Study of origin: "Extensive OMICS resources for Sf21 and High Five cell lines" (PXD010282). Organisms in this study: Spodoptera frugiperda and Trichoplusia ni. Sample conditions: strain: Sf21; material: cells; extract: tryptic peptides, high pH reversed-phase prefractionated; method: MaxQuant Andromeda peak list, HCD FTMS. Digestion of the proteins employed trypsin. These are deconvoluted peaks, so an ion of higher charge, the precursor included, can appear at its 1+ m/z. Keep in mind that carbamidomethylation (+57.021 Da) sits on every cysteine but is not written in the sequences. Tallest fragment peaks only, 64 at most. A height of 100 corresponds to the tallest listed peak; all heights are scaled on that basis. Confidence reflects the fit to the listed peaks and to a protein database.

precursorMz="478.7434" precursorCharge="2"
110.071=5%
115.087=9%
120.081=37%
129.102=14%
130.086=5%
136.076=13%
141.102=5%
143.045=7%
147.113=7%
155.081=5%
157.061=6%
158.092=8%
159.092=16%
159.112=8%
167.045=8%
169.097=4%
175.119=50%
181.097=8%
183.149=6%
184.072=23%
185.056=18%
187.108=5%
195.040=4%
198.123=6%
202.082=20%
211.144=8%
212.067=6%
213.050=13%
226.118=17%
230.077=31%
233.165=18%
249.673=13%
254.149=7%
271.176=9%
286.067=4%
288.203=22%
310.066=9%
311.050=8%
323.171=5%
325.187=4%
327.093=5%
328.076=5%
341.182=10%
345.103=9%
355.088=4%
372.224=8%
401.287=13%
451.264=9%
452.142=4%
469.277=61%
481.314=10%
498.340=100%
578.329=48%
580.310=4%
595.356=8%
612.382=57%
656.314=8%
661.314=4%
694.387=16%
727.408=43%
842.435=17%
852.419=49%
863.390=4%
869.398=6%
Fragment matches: 175.119: y1, 288.203: y2, 401.287: y3, 498.340: y4, 249.673: y4++, 612.382: y5, 727.408: y6, 842.435: y7, 230.077: b2, 345.103: b3, 158.092: y1-NH3, 271.176: y2-NH3, 481.314: y4-NH3, 595.356: y5-NH3, 212.067: b2-H2O, 213.050: b2-NH3, 327.093: b3-H2O, 328.076: b3-NH3, 202.082: a2, 183.149: internal-PL-CO, 211.144: internal-PL, 325.187: internal-NPL
Rank 1: NDDNPLLR
Match probability: 99%
Modifications: none
Monoisotopic mass: 955.4723 Da
Mass error: -0.1 ppm
Matched intensity: 47%
Cleavages seen: 7 of 7